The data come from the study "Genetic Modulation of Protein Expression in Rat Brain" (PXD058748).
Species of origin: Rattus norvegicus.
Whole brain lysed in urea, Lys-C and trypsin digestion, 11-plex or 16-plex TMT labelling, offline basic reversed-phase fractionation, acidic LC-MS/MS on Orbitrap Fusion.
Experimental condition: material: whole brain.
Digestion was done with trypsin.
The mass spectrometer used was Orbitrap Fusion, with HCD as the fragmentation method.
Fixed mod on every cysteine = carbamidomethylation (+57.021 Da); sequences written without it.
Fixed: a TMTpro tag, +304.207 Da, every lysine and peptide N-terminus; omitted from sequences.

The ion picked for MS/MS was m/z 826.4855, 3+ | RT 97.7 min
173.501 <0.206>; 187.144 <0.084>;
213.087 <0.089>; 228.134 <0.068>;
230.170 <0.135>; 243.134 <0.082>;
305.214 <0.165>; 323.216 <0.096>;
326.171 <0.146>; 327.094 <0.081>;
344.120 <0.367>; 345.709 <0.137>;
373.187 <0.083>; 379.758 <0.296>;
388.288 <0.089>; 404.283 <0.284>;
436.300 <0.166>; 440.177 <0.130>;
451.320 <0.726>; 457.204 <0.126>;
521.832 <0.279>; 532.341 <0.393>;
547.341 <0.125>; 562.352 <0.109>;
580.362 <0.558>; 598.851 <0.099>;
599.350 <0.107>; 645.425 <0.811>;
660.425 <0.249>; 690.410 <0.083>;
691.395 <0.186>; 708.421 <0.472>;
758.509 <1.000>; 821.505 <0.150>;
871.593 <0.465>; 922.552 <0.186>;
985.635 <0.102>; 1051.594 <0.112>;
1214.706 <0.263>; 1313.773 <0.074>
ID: VQLLLNGGDVLETLQEK
Posterior probability: 99%
Modified residues: only the fixed ones; Molecular formula: C98[13C]14H191N23[15N]4O34; Intensity explained: 72%; Taxon: Rattus norvegicus; Neutral mass: 2476.435 Da; Order not fixed by the main ion series: G7-D9
Peak labels:
758.509  b4
645.425  b3
451.320  y1
580.362  y2
708.421  y3
871.593  b5
532.341  b2
344.120  int NGGD
404.283  b1
1214.706  b9
691.395  y3-NH3
922.552  y5
305.214  whole tag
821.505  y4
345.709  y3-H2O++
1051.594  y6
562.352  y2-H2O
985.635  b6
690.410  y3-H2O
243.134  int LE
1313.773  b10
228.134  int LN